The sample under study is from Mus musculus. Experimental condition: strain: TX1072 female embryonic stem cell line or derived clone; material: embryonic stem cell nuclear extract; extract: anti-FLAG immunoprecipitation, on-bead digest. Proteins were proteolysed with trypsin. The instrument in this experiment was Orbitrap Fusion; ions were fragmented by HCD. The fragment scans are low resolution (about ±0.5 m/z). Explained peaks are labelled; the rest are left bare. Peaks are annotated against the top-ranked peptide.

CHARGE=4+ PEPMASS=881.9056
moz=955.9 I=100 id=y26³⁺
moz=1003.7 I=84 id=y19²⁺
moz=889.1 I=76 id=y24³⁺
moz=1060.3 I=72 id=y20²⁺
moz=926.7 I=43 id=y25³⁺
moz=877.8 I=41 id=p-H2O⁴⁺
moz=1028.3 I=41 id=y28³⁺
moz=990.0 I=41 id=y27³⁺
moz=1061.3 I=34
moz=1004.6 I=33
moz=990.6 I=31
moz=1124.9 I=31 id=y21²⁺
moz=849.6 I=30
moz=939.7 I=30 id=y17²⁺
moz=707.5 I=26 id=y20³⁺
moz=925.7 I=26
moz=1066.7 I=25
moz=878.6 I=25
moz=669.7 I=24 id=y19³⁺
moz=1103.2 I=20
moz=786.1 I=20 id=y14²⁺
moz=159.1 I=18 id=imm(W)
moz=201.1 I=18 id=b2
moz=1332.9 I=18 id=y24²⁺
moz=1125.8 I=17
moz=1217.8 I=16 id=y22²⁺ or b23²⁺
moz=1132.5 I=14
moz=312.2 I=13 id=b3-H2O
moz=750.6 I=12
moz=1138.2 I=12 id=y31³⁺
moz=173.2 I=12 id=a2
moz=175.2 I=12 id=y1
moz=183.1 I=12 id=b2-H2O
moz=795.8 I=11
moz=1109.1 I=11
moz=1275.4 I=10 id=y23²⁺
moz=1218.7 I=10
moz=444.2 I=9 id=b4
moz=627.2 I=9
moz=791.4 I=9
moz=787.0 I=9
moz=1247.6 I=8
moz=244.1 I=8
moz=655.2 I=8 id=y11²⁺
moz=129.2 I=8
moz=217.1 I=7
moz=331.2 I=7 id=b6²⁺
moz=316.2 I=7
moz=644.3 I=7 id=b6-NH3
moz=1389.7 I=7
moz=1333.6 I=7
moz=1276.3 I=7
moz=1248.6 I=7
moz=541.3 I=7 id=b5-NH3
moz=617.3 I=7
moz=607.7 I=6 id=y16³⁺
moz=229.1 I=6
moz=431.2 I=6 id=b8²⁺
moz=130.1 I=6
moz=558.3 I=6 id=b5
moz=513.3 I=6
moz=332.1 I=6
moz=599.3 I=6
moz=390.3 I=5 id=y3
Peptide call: LSENNCSLDDWEIGAGHLSSSAFNSEKNESKR (near certain)
Mods: none | Formula: C146H226N44O56S | Bond coverage: 17 of 31 | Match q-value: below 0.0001 | Protein: LIM domain and actin-binding protein 1 (Lima1, Q9ERG0) | Organism: Mus musculus | Neutral mass: 3523.593 Da | Residues whose order the peaks leave open: E3-N4, D10-W11, G14-A15, H17-L18, A22-E29, S30-K31